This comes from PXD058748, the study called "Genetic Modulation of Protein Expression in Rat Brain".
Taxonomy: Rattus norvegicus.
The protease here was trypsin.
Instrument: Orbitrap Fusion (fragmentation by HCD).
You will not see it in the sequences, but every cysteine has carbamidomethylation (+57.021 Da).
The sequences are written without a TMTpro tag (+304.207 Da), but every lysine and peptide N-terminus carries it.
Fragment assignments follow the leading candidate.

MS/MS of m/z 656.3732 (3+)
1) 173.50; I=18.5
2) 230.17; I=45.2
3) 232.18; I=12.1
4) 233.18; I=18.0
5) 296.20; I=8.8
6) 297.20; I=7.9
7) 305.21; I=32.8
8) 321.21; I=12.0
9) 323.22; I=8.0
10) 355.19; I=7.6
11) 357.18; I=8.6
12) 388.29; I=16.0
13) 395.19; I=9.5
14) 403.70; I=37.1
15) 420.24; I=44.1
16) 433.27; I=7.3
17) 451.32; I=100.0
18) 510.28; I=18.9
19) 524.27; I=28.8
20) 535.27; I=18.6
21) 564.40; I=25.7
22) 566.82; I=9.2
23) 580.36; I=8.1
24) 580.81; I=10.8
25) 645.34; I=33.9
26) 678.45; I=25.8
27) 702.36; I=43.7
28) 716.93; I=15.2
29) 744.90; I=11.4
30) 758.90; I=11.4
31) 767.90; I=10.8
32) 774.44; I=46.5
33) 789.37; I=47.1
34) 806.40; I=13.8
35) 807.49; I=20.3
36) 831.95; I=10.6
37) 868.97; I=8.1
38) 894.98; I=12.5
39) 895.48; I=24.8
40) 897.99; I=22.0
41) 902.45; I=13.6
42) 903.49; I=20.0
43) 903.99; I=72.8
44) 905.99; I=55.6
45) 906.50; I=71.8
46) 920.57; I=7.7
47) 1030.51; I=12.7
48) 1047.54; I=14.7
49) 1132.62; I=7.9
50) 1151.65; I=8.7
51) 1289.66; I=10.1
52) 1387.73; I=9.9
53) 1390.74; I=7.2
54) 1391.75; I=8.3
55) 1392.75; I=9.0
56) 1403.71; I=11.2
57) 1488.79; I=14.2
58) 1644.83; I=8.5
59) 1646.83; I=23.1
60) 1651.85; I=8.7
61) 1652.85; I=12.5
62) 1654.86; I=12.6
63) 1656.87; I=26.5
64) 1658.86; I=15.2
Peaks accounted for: 305.21 cleaved tag | 357.18 internal DLQ | 395.19 b4-NH3++ | 403.70 b4++ | 420.24 b1 | 451.32 y1 | 524.27 b6++ | 535.27 b2 | 564.40 y2 | 580.81 b7++ | 645.34 b8++ | 678.45 y3 | 702.36 b9++ | 716.93 y9++ | 758.90 b10++ | 774.44 y10++ | 789.37 b4-NH3 | 806.40 b4 | 807.49 y4 | 902.45 b5-NH3 | 920.57 y5 | 1030.51 b6-NH3 | 1047.54 b6 | 1289.66 b8 | 1403.71 b9
ID: DDRDLQIENLK
Est. probability: 0.99
Monoisotopic mass: 1966.0980 Da | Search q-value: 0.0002 | Order taken from the database: R3-D4, L5-Q6